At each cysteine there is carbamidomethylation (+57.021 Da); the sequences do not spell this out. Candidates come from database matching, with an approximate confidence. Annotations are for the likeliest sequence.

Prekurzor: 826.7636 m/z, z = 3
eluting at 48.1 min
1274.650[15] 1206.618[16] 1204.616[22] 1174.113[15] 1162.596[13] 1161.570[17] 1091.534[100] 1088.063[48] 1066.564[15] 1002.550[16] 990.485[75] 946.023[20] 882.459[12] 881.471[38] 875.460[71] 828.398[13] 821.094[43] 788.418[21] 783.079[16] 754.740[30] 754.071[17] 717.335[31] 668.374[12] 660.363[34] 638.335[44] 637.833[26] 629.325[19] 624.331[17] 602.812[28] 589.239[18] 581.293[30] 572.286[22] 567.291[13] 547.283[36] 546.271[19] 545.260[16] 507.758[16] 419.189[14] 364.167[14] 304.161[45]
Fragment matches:
y2	304.16
y3	419.19
b10++	507.76
y9++	546.27
y4	547.28
b11-H2O++	572.29
b11++	581.29
b6	589.24
y10++	602.81
b12-NH3++	629.33
b12++	637.83
y5	660.36
b7	717.34
y20+++	754.07
y21+++	783.08
y6	788.42
precursor-NH3+++	821.09
y7	875.46
y15++	881.47
y8	990.49
y17++	1002.55
y18++	1066.56
b20++	1088.06
y9	1091.53
b11	1161.57
y21++	1174.11
y10	1204.62
b12	1274.65
Candidate sequences:
1. MSGAQNKPTVFLLTDSQIKDER (99%)
Mods: none
Formula: C106H176N30O36S
Error: +4.3 ppm
Share of listed intensity explained: 80%

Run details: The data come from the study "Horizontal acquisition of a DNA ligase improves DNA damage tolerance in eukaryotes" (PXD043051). The material is from Adineta vaga. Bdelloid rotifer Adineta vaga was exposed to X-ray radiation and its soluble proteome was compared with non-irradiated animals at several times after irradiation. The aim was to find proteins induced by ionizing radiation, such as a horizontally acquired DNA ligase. Proteins were digested with trypsin. For these measurements the instrument was timsTOF Pro.